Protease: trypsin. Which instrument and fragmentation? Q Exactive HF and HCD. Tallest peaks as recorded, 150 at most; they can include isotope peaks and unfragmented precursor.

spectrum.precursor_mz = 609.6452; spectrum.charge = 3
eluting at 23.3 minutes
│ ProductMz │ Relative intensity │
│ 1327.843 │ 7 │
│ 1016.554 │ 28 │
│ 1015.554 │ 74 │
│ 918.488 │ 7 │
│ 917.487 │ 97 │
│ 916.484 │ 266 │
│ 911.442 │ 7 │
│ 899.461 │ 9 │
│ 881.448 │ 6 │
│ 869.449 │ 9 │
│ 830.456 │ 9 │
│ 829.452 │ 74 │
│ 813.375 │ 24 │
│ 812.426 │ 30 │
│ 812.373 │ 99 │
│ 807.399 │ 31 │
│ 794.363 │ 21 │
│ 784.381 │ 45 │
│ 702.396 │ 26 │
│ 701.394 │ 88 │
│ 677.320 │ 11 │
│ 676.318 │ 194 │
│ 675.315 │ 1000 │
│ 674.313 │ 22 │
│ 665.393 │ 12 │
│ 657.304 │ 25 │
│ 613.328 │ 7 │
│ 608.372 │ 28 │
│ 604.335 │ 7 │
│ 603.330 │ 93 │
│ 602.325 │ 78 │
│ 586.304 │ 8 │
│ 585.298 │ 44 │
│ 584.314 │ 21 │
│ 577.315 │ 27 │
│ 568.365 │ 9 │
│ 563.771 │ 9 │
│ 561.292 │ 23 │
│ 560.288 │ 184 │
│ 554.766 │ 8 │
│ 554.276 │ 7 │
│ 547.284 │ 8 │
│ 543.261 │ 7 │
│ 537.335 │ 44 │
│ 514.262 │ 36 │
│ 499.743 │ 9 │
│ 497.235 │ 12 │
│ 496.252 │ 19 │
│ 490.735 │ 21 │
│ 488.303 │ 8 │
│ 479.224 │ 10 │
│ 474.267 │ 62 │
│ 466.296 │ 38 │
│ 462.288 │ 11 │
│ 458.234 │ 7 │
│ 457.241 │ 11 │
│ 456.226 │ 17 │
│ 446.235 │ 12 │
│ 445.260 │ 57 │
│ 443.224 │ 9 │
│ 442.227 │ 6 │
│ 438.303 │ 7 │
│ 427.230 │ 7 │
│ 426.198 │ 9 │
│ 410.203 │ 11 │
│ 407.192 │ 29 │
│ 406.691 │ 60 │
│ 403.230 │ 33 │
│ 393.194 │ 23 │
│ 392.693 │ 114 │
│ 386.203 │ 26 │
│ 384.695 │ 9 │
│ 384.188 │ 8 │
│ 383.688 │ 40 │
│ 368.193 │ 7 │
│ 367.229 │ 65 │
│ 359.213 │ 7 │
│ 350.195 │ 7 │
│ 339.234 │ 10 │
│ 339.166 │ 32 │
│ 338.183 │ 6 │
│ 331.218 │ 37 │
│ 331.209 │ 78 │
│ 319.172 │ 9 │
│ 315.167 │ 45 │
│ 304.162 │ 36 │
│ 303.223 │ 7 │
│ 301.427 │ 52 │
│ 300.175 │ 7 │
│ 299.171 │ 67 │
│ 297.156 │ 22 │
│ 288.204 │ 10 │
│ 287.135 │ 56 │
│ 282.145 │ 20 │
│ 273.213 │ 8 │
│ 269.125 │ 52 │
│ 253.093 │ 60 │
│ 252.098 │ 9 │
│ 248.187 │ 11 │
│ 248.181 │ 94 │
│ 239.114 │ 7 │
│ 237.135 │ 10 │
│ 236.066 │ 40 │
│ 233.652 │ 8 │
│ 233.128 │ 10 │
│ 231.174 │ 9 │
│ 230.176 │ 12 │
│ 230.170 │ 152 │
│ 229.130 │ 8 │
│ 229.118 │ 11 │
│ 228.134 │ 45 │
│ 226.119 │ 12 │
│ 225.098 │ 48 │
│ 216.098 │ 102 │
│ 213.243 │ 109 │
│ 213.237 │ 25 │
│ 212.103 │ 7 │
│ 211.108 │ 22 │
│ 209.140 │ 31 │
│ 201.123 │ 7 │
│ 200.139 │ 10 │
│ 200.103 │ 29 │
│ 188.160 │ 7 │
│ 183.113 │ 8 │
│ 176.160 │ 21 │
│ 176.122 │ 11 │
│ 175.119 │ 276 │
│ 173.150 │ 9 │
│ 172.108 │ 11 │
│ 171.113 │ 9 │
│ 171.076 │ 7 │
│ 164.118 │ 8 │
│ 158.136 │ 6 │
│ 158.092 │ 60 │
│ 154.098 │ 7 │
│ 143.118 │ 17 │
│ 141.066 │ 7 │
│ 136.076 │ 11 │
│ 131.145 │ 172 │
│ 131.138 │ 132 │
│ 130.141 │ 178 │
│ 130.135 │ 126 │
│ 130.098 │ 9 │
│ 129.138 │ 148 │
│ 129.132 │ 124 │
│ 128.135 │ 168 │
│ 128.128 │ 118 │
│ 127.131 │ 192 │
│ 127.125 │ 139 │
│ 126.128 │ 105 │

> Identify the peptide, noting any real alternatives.
[TMT6plex]-TNDDHVSQVQAVER [0.99]

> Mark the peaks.
- 126.128: reporter
- 127.125: reporter
- 127.131: reporter
- 128.128: reporter
- 128.135: reporter
- 129.132: reporter
- 129.138: reporter
- 130.135: reporter
- 130.141: reporter
- 131.138: reporter
- 131.145: reporter
- 143.118: internal AV-CO
- 158.092: y1-NH3
- 171.113: internal AV
- 172.108: internal QA-CO
- 175.119: y1
- 176.122: y1 M+1
- 200.103: internal QA
- 200.139: internal QV-CO
- 201.123: internal VE-CO
- 209.140: internal HV-CO
- 211.108: internal VE-H2O
- 216.098: internal SQ
- 225.098: internal DH-CO
- 228.134: internal QV
- 229.118: internal VE
- 230.170: whole tag
- 231.174: whole tag M+1
- 237.135: internal HV
- 253.093: internal DH
- 287.135: y2-NH3
- 297.156: internal VSQ-H2O
- 299.171: internal VQA
- 300.175: internal VQA M+1
- 303.223: a1
- 304.162: y2
- 315.167: internal VSQ
- 331.218: b1
- 386.203: y3-NH3
- 403.230: y3
- 406.691: b5^2
- 407.192: b5^2 M+1
- 427.230: internal QVQA
- 443.224: internal SQVQ
- 445.260: b2
- 456.226: b6^2
- 457.241: y4-NH3
- 474.267: y4
- 490.735: b7-H2O^2
- 499.743: b7^2
- 543.261: b3-NH3
- 554.766: b8-H2O^2
- 560.288: b3
- 561.292: b3 M+1
- 563.771: b8^2
- 584.314: y5-H2O
- 585.298: y5-NH3
- 586.304: y5-NH3 M+1
- 602.325: y5
- 657.304: b4-H2O
- 675.315: b4
- 676.318: b4 M+1
- 677.320: b4 M+2
- 701.394: y6
- 702.396: y6 M+1
- 784.381: a5
- 794.363: b5-H2O
- 812.373: b5
- 812.426: y7-NH3
- 813.375: b5 M+1
- 829.452: y7
- 830.456: y7 M+1
- 899.461: y8-NH3
- 911.442: b6
- 916.484: y8
- 917.487: y8 M+1
- 918.488: y8 M+2
- 1015.554: y9
- 1016.554: y9 M+1